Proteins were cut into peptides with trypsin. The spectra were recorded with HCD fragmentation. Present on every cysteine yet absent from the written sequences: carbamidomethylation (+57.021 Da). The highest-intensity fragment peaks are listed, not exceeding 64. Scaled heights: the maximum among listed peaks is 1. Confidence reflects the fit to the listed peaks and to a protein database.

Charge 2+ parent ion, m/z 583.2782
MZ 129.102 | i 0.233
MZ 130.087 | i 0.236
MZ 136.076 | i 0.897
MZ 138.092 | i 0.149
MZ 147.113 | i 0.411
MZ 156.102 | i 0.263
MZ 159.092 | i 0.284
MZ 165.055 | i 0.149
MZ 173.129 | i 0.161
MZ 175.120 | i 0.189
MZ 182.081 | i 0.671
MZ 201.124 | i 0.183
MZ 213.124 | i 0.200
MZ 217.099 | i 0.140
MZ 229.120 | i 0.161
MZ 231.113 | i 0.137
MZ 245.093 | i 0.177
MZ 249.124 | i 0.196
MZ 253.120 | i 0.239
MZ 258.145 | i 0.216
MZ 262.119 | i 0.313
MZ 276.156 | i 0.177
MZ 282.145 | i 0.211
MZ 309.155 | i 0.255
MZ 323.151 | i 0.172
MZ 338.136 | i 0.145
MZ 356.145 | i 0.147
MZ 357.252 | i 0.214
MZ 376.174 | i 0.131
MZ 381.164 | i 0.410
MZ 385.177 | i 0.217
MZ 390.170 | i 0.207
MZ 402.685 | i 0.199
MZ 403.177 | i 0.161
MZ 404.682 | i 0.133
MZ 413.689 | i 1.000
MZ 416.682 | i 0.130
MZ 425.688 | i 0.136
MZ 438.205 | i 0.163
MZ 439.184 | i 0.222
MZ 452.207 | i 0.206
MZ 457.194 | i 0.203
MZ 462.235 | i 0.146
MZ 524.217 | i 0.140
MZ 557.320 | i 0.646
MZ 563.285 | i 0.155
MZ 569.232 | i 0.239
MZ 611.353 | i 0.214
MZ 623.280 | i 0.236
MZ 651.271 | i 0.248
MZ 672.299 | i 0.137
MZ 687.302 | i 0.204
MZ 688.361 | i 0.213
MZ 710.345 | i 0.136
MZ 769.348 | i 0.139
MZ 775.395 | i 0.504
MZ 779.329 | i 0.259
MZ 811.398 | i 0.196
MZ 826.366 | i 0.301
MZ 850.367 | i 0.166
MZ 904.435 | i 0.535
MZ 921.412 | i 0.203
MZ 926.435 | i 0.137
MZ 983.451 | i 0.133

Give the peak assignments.
mz,ion
175.12,y1
557.32,y4
688.36,y5
775.40,y6
904.44,y7
262.12,b2
245.09,b2-NH3
159.09,W immonium

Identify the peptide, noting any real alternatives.
FNESMPWVR, near certain

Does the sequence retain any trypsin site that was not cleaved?
Zero missed sites.

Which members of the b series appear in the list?
b2.